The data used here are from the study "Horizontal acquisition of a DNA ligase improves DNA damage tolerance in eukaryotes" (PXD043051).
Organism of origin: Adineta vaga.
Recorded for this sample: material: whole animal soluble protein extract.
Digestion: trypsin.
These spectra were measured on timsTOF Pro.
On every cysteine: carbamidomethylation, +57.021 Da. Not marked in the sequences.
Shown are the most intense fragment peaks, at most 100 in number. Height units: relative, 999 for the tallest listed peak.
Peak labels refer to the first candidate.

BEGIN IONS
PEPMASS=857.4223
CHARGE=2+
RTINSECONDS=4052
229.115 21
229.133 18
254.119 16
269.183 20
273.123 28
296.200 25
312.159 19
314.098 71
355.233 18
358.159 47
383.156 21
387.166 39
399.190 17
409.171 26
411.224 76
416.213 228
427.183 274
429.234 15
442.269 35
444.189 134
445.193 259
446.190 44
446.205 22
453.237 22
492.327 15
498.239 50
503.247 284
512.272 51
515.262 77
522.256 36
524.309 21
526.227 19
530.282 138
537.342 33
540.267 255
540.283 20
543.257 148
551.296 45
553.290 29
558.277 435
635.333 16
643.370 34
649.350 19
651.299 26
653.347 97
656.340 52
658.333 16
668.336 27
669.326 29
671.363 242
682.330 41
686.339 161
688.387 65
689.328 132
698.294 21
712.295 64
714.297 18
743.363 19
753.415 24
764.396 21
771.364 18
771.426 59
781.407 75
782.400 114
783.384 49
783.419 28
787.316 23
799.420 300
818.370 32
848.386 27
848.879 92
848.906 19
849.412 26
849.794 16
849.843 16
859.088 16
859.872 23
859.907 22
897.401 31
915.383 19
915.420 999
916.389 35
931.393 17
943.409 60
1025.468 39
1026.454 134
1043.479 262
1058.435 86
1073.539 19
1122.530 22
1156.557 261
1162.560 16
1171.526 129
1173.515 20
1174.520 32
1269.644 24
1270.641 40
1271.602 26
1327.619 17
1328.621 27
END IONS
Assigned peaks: 416.213 -> y4, 503.247 -> y5 +S, 689.328 -> y6 +W, 818.370 -> y7 +E, 915.420 -> y8 +P, 1043.479 -> y9 +Q, 1156.557 -> y10 +L, 1269.644 -> y11 +I, 635.333 -> y11²⁺, 743.363 -> y13²⁺ +ES, 229.115 -> b2 +ID, 358.159 -> b3 +E, 445.193 -> b4 +S, 558.277 -> b5 +I, 671.363 -> b6 +L, 799.420 -> b7 +Q, 399.190 -> y4-NH3, 897.401 -> y8-H2O, 1025.468 -> y9-H2O, 1026.454 -> y9-NH3, 427.183 -> b4-H2O, 540.267 -> b5-H2O, 653.347 -> b6-H2O, 781.407 -> b7-H2O, 782.400 -> b7-NH3, 530.282 -> a5, 643.370 -> a6, 771.426 -> a7, 848.906 -> p-NH3²⁺, 355.233 -> ILQ internal, 442.269 -> SILQ internal, 712.295 -> PEWSPD internal, 849.412 -> p-NH3²⁺ isotope
Candidate sequences:
  IDESILQPEWSPDGK (prob. 0.99)
Modified residues: none
Formula: C76H116N18O27
Monoisotopic mass: 1712.8257 Da
Precursor mass error: +2.5 ppm
Cleavages seen: 10 of 14
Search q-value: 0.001
From protein: Peptidase S9 prolyl oligopeptidase catalytic domain-containing protein (EDS130_LOCUS28593, A0A815AYN9)
Observed mass: 1712.830 Da
Termini: one end was not made by the enzyme
Stretches of unproven order: I1-D2, P12-K15